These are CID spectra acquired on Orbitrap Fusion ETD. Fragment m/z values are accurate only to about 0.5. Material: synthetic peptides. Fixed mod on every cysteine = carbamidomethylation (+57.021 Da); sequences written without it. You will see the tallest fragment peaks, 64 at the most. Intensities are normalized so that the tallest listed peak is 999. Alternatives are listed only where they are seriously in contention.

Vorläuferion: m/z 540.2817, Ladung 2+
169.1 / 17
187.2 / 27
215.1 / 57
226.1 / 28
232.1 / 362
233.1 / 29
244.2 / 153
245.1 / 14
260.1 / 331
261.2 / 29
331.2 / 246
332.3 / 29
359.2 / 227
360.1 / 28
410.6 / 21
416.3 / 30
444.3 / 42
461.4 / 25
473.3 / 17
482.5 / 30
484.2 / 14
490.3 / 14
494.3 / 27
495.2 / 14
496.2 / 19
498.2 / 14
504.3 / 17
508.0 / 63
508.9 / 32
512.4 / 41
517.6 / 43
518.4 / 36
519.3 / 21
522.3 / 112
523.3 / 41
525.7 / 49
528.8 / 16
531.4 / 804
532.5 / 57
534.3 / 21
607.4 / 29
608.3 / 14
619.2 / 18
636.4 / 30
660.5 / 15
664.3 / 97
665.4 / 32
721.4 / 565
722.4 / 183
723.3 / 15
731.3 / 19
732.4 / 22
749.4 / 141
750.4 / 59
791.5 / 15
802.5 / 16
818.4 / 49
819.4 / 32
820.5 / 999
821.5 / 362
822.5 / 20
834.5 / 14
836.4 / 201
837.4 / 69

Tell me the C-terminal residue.
Lysine, i.e. K.

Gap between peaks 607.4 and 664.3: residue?
For a gap of 56.9, the match is glycine (G), with residue mass 57.0.

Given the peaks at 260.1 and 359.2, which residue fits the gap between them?
Gap of 99.1 observed, consistent with residue mass 99.1 for valine (V).

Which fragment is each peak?
226.1 → y2-H2O
232.1 → a2
244.2 → y2
260.1 → b2
331.2 → y3 or a3
359.2 → b3
360.1 → b3 iso1
416.3 → b4
444.3 → y4
531.4 → prec-H2O++
607.4 → y5
636.4 → b6
664.3 → y6
665.4 → y6 iso1
721.4 → y7
722.4 → y7 iso1
749.4 → b7
750.4 → b7 iso1
818.4 → b8-H2O
819.4 → b8-H2O iso1
820.5 → y8
821.5 → y8 iso1
836.4 → b8
837.4 → b8 iso1

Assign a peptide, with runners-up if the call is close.
CVVGGYLSPK
Confidence in the match: 99%

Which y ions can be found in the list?
y2, y4, y5, y6, y7 and y8.

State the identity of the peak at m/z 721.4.
The ion observed at m/z 721.4 is y7. It represents the last 7 residues (GGYLSPK), charge 1+.

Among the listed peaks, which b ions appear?
b2, b3, b4, b6, b7 and b8.